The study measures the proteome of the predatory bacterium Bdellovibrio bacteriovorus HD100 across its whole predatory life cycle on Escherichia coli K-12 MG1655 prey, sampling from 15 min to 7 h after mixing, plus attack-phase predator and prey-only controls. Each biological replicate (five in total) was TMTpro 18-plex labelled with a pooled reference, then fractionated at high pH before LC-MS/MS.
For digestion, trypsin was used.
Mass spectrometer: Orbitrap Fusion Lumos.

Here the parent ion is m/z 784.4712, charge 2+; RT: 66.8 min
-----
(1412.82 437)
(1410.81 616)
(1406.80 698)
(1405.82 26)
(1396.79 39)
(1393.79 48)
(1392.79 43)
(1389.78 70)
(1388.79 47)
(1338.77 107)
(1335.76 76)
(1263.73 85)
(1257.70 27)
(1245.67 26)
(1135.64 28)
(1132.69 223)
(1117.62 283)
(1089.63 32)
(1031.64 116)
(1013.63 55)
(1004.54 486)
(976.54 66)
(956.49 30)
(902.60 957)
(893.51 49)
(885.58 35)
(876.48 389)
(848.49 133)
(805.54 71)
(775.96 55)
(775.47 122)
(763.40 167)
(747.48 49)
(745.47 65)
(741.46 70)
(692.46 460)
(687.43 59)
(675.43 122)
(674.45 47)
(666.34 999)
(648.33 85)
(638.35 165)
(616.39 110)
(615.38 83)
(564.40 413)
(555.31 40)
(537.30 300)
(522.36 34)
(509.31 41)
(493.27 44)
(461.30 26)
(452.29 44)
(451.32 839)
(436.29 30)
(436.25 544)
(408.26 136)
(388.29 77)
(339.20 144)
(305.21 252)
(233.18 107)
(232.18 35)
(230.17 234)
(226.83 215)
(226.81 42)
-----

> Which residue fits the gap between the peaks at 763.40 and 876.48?
Spacing 113.08 -> leucine or isoleucine (L/I), residue mass 113.08.

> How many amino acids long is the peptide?
It contains 8 residues.

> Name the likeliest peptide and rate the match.
(+304.21)-MTEPIQIK(+304.21)
Reliability: 99%

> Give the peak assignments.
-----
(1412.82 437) [?]
(1410.81 616) [?]
(1406.80 698) [?]
(1405.82 26) [?]
(1396.79 39) [?]
(1393.79 48) [?]
(1392.79 43) [?]
(1389.78 70) [?]
(1388.79 47) [?]
(1338.77 107) [?]
(1335.76 76) [?]
(1263.73 85) [?]
(1257.70 27) [?]
(1245.67 26) [?]
(1135.64 28) [?]
(1132.69 223) [y7]
(1117.62 283) [b7]
(1089.63 32) [a7]
(1031.64 116) [y6]
(1013.63 55) [y6-H2O]
(1004.54 486) [b6]
(976.54 66) [a6]
(956.49 30) [?]
(902.60 957) [y5]
(893.51 49) [?]
(885.58 35) [y5-NH3]
(876.48 389) [b5]
(848.49 133) [a5]
(805.54 71) [y4]
(775.96 55) [precursor-NH3^2]
(775.47 122) [precursor-H2O^2]
(763.40 167) [b4]
(747.48 49) [?]
(745.47 65) [?]
(741.46 70) [?]
(692.46 460) [y3]
(687.43 59) [?]
(675.43 122) [y3-NH3]
(674.45 47) [y3-H2O]
(666.34 999) [b3]
(648.33 85) [b3-H2O]
(638.35 165) [a3]
(616.39 110) [?]
(615.38 83) [?]
(564.40 413) [y2]
(555.31 40) [?]
(537.30 300) [b2]
(522.36 34) [?]
(509.31 41) [a2]
(493.27 44) [?]
(461.30 26) [?]
(452.29 44) [internal PIQI]
(451.32 839) [y1]
(436.29 30) [?]
(436.25 544) [b1]
(408.26 136) [a1]
(388.29 77) [?]
(339.20 144) [internal PIQ]
(305.21 252) [cleaved tag]
(233.18 107) [?]
(232.18 35) [?]
(230.17 234) [?]
(226.83 215) [?]
(226.81 42) [?]
-----